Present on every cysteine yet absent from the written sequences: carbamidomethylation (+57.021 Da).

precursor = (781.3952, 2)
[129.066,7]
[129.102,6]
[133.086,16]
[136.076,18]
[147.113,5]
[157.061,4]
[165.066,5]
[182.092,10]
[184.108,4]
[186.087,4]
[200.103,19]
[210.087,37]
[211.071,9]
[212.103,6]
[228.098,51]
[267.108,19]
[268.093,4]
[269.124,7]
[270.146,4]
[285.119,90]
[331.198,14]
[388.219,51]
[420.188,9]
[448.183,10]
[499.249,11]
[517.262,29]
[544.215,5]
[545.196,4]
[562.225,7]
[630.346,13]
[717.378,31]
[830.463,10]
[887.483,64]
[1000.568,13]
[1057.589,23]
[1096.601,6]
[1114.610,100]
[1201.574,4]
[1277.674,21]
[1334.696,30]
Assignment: [+42.0106]-NAGYGGLGLSIEGPSK
Confidence in the match: 75%
Not ruled out: anything else, probability 25%
Marked peaks:
- 147.113: y1
- 331.198: y3
- 388.219: y4
- 517.262: y5
- 630.346: y6
- 717.378: y7
- 830.463: y8
- 887.483: y9
- 1000.568: y10
- 1057.589: y11
- 1114.610: y12
- 1277.674: y13
- 1334.696: y14
- 157.061: b1
- 228.098: b2
- 285.119: b3
- 448.183: b4
- 562.225: b6
- 129.102: y1-H2O
- 499.249: y5-H2O
- 1096.601: y12-H2O
- 210.087: b2-H2O
- 211.071: b2-NH3
- 267.108: b3-H2O
- 268.093: b3-NH3
- 544.215: b6-H2O
- 545.196: b6-NH3
- 129.066: a1
- 200.103: a2
- 420.188: a4
- 136.076: Imm-Y

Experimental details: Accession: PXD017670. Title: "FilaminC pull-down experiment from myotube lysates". The study covers Homo sapiens and Mus musculus. Conditions of this sample: strain: C2 myotubes; material: myotube lysate pull-down eluate (gel band). Protease used: trypsin. Recorded on Q Exactive. Charge deconvolution was applied to those fragments whose charge was readable.